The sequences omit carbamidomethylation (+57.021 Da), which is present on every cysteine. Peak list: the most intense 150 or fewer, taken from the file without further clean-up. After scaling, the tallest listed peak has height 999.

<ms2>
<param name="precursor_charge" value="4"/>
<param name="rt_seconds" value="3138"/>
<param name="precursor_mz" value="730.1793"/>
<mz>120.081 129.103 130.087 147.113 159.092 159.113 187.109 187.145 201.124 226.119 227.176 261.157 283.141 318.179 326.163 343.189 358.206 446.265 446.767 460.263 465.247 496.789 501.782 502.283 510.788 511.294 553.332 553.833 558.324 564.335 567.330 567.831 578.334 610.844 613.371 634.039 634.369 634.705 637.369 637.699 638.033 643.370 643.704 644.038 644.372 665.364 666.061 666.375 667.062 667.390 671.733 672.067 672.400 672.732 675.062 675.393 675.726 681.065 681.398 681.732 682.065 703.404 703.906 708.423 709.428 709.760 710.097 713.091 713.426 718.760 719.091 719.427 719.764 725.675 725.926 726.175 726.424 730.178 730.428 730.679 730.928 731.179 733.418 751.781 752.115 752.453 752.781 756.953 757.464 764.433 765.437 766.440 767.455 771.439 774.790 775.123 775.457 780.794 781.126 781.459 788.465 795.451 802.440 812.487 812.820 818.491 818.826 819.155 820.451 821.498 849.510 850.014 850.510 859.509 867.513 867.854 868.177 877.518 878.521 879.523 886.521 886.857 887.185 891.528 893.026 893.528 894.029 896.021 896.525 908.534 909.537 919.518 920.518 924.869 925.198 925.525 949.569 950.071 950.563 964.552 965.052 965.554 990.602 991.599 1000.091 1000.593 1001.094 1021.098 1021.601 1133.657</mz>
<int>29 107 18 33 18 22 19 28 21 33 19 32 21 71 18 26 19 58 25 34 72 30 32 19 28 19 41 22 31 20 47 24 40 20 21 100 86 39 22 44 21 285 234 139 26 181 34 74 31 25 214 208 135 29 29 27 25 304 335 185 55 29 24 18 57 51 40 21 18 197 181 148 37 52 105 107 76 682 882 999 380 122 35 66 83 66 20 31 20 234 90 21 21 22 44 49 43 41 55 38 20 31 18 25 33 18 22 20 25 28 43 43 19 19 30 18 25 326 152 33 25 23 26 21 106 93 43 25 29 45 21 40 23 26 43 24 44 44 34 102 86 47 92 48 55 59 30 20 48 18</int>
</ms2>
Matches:
1. WRYKVSVTLSGKKVTGHILVSLFGNK	very strong
Monoisotopic mass: 2916.6702 Da; Precursor mass error: +6.1 ppm; Intensity explained: 76%; Cleavages seen: 21 of 25; Species: Homo sapiens; Residues the ladder does not order: W1-R2, Y3-V5, G11-K12
Annotation: 730.679 precursor⁴⁺ M+2, 730.428 precursor⁴⁺ M+1, 730.178 precursor⁴⁺, 730.928 precursor⁴⁺ M+3, 681.398 b18³⁺ M+1, 877.518 y8, 681.065 b18³⁺, 643.370 y12²⁺, 764.433 y7, 718.760 b19³⁺, 681.732 b18³⁺ M+2, 665.364 y6, 719.091 b19³⁺ M+1, 878.521 y8 M+1, 719.427 b19³⁺ M+2, 129.103 y1-H2O, 726.175 precursor-NH3⁴⁺ M+1, 893.026 y17²⁺, 725.926 precursor-NH3⁴⁺, 964.552 b17²⁺, 893.528 y17²⁺ M+1, 990.602 y9, 765.437 y7 M+1, 965.052 b17²⁺ M+1, 752.115 b20³⁺ M+1, 726.424 precursor-NH3⁴⁺ M+2, 465.247 y4, 318.179 y3, 752.453 b20³⁺ M+2, 751.781 b20³⁺, 1000.593 y19²⁺ M+1, 781.126 b21³⁺ M+1, 682.065 b18³⁺ M+3, 1000.091 y19²⁺, 725.675 precursor-H2O⁴⁺, 991.599 y9 M+1, 567.330 b9²⁺, 965.554 b17²⁺ M+2, 949.569 y18²⁺, 950.071 y18²⁺ M+1, 849.510 y16²⁺, 850.014 y16²⁺ M+1, 894.029 y17²⁺ M+2, 780.794 b21³⁺, 578.334 y5, 919.518 b7, 781.459 b21³⁺ M+2, 719.764 b19³⁺ M+3, 733.418 b5, 460.263 b7²⁺, 147.113 y1, 879.523 y8 M+2, 501.782 b8-H2O²⁺, 261.157 y2, 756.953 y14²⁺, 558.324 b9-H2O²⁺, 1001.094 y19²⁺ M+2, 867.513 b15²⁺, 120.081 immonium F, 896.525 b16²⁺ M+1, 703.404 b12²⁺, 510.788 b8²⁺, 343.189 b2, 887.185 b24³⁺ M+2, 886.521 b24³⁺, 812.487 y15-NH3²⁺, 820.451 b6, 896.021 b16²⁺, 703.906 b12²⁺ M+1, 567.831 b9²⁺ M+1, 886.857 b24³⁺ M+1, 920.518 b7 M+1, 818.826 b22³⁺ M+1, 159.113 int(VS-CO), 201.124 int(VT), 891.528 a7, 766.440 y7 M+2, 767.455 b13²⁺, 752.781 b20³⁺ M+3, 564.335 y10²⁺, 610.844 b10²⁺, 1021.098 b18²⁺, 819.155 b22³⁺ M+2, 859.509 y8-H2O, 187.109 int(VS), 511.294 b8²⁺ M+1, 227.176 int(IL), 358.206 b5-H2O²⁺, 502.283 b8-H2O²⁺ M+1, 850.510 y16²⁺ M+2, 326.163 b2-NH3, 130.087 y1-NH3, 818.491 b22³⁺, 802.440 b6-H2O, 159.092 immonium W, 1133.657 b9

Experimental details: This one is from Homo sapiens. Proteolysis: trypsin. Fragmentation used: HCD.